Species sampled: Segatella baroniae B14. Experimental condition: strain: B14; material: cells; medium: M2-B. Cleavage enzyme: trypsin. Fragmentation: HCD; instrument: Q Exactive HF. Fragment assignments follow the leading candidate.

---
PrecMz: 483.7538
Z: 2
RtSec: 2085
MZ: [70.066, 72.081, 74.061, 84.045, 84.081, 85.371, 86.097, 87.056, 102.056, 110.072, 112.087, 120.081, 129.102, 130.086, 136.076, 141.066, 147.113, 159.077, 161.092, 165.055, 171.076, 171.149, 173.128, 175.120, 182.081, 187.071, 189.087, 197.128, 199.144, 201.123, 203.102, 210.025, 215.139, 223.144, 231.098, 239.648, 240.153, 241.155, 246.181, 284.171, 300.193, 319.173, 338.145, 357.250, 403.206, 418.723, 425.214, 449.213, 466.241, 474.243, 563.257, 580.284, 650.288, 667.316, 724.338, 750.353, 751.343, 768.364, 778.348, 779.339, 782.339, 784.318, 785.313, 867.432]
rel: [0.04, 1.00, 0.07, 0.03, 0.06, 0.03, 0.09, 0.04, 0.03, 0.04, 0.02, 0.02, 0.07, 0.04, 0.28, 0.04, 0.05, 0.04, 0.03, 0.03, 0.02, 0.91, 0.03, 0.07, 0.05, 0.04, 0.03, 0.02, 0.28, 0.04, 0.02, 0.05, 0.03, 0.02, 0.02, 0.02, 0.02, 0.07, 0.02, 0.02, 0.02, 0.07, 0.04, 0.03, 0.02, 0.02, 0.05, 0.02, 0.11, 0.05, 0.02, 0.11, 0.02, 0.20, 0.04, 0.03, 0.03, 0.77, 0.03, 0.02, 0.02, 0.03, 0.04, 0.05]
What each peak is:
ion	m/z
y1 +R	175.120
y3 +GS	319.173
y4 +F	466.241
y5 +N	580.284
y6 +S	667.316
y7 +T	768.364
y8 +V	867.432
b2 +VV	199.144
b3 +T	300.193
y4-NH3	449.213
y5-NH3	563.257
y6-NH3	650.288
y7-H2O	750.353
y7-NH3	751.343
y8-H2O++	425.214
a2	171.149
int. TS-CO	161.092
int. TS-H2O	171.076
int. VT-CO	173.128
int. TS	189.087
int. VT	201.123
imm V	72.081
imm T	74.061
imm N	87.056
imm R-NH3	112.087
imm F	120.081
Possible identities:
  VVTSNFGSR: 0.99
Modifications: none; Chemical formula: C41H67N13O14; Calculated monoisotopic mass: 965.4930 Da; Precursor mass error: +0.0 ppm; Matched intensity: 71%; Bond coverage: 7 of 8; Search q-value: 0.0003; Taxon: Segatella baroniae; Observed mass: 965.493 Da